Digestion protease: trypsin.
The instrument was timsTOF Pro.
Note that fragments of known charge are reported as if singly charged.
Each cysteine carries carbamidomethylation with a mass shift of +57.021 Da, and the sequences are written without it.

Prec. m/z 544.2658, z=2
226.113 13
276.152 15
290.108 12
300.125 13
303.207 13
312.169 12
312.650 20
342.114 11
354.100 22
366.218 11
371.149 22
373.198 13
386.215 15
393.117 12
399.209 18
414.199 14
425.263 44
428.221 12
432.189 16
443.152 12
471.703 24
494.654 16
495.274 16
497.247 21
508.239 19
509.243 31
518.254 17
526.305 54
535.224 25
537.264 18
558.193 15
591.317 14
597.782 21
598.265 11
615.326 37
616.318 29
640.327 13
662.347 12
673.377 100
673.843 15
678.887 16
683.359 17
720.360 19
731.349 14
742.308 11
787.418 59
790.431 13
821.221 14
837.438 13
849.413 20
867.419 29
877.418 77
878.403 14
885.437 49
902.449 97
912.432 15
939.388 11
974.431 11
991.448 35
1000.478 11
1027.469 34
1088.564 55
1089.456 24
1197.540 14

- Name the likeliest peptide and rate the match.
  ANDNFTIHR
Est. probability: 99%
Not ruled out: none found

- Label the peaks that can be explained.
  425.263 y3, 526.305 y4, 673.377 y5, 787.418 y6, 902.449 y7

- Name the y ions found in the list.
  y3, y4, y5, y6 and y7.